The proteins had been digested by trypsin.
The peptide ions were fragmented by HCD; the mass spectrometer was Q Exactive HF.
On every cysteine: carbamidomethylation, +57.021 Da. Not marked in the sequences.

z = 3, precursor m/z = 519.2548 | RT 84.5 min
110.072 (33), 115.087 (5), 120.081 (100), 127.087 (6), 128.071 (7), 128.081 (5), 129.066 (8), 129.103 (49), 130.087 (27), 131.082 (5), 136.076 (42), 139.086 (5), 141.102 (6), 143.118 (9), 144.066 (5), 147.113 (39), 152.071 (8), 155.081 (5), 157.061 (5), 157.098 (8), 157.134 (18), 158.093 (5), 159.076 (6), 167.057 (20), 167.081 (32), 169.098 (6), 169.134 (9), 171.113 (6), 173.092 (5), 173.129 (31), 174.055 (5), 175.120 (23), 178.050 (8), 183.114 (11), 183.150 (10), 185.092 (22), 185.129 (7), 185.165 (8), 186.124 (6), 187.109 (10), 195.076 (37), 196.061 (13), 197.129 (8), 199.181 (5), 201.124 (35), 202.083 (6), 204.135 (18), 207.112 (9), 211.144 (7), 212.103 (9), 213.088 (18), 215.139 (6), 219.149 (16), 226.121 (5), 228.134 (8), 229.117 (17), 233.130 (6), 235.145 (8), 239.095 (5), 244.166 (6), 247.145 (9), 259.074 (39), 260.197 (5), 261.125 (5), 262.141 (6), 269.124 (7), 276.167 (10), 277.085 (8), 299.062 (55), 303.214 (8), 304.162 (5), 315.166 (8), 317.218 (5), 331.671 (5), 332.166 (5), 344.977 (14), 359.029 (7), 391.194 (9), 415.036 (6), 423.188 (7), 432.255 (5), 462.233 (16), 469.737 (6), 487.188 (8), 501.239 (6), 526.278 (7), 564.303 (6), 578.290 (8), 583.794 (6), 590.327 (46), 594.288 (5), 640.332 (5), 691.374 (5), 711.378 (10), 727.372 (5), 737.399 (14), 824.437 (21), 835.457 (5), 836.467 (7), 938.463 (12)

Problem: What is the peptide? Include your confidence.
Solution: EM[Oxidation]LDLNSFASERK
Match confidence: 99%

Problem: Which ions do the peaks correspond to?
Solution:
- y1 +K, 147.113
- y2 +R, 303.214
- y3 +E, 432.255
- y5 +AS, 590.327
- y6 +F, 737.399
- y7 +S, 824.437
- y8 +N, 938.463
- y8^2+, 469.737
- y9^2+ +L, 526.278
- y10^2+ +D, 583.794
- y11^2+ +L, 640.332
- b2 +EM[Oxidation], 277.085
- y1-18, 129.103
- y1-17, 130.087
- b2-64, 213.088
- b2-18, 259.074
- b4-18, 487.188
- int. LNS, 315.166
- int. LNSF, 462.233
- immonium F, 120.081

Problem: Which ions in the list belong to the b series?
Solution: b2.

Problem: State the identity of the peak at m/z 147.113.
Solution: m/z 147.113: y1, the last residue (K), charge 1+.